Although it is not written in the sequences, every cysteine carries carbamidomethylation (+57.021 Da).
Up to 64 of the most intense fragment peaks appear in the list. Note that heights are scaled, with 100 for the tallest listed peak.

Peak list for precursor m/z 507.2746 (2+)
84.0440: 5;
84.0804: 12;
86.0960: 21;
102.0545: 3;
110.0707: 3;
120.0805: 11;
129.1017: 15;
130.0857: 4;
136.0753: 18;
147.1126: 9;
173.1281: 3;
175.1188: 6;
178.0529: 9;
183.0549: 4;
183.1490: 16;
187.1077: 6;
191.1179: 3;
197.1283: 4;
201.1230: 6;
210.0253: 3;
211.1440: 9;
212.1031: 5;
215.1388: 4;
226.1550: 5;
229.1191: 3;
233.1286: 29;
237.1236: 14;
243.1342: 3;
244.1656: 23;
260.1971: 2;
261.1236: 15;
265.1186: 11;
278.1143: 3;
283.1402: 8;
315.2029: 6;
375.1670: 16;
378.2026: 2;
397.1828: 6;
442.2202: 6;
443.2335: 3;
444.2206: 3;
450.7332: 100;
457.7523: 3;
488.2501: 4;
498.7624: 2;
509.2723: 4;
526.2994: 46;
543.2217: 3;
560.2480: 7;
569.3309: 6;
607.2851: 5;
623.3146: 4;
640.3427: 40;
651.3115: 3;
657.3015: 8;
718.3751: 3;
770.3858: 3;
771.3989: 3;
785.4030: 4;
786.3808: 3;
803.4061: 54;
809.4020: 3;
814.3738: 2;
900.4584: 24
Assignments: 147.1126 -> y1, 244.1656 -> y2, 315.2029 -> y3, 526.2994 -> y5, 640.3427 -> y6, 803.4061 -> y7, 900.4584 -> y8, 450.7332 -> y8(2+), 211.1440 -> b2, 488.2501 -> b4, 770.3858 -> b7, 129.1017 -> y1-H2O, 130.0857 -> y1-NH3, 226.1550 -> y2-H2O, 509.2723 -> y5-NH3, 623.3146 -> y6-NH3, 786.3808 -> y7-NH3, 442.2202 -> y8-NH3(2+), 183.1490 -> a2, 498.7624 -> precursor-NH3(2+), 212.1031 -> int. NP, 233.1286 -> int. PY-CO, 261.1236 -> int. PY, 278.1143 -> int. YN, 283.1402 -> int. PNA, 375.1670 -> int. PYN, 397.1828 -> int. NPNA, 657.3015 -> int. PYNPNA, 84.0804 -> imm(K-NH3), 86.0960 -> imm(L/I), 136.0753 -> imm(Y)
Putative IDs: {"LPYNPNAPK": 0.99}
Mods: none; Calculated monoisotopic mass: 1012.5342 Da; Precursor error: +0.5 ppm; Intensity explained: 77%; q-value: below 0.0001; Protein match: RNase III domain-containing protein (KIW84_058077, A0A9D4X562); Position in protein: 32-40; Observed mass: 1012.535 Da

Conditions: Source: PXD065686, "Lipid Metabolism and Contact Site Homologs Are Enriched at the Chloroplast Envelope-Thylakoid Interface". Sample from Lathyrus oleraceus. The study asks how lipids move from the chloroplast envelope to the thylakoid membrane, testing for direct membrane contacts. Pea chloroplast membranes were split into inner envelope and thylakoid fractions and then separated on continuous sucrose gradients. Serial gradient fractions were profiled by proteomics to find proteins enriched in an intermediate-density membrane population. The sample: material: chloroplast membrane fraction; extract: sucrose gradient membrane fraction, in-gel tryptic digest. The enzyme used for digestion was trypsin. Acquisition instrument: Orbitrap Eclipse.